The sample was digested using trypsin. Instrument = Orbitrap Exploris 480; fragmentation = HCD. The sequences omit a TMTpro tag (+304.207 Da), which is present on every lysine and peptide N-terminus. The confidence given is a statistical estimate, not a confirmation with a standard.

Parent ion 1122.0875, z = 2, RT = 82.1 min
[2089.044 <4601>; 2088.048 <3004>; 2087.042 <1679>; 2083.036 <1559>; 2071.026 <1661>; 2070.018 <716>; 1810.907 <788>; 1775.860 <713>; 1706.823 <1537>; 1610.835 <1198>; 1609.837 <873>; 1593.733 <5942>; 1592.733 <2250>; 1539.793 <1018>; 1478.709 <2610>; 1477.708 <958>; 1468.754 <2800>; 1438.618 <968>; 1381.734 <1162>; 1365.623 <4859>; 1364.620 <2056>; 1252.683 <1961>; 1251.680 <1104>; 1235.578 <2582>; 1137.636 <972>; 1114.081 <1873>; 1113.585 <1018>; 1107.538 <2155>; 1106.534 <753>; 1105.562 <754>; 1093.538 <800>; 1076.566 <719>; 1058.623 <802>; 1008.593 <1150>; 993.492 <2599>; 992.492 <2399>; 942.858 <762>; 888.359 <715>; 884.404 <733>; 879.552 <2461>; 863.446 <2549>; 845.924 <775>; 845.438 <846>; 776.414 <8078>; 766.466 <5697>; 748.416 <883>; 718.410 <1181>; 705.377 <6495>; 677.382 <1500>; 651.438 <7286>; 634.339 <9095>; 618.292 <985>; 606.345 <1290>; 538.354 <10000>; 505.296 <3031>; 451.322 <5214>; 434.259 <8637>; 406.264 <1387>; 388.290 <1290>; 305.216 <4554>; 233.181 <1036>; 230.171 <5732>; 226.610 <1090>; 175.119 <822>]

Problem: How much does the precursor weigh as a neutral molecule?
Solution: The value is 2242.160 Da, the product of (m/z − 1.00728) and 2.

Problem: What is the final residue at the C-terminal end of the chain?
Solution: That is lysine (K).

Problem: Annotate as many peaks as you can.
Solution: 305.216: tag ion; 406.264: a1; 434.259: b1; 451.322: y1; 505.296: b2; 538.354: y2; 606.345: a3; 634.339: b3; 651.438: y3; 677.382: a4; 705.377: b4; 748.416: a5; 766.466: y4; 776.414: b5; 845.438: b6-18; 863.446: b6; 879.552: y5; 992.492: b7; 993.492: b7 M+1; 1008.593: y6; 1106.534: b8; 1137.636: y7; 1235.578: b9; 1251.680: y8; 1364.620: b10; 1477.708: b11; 1592.733: b12; 1609.837: y12; 1610.835: y12 M+1

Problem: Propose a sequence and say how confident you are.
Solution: EAEAASENEEIDISK
Assignment confidence: 99%

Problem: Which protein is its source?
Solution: FRY like transcription coactivator (Fryl, F8VQ05), residues 2875 to 2889.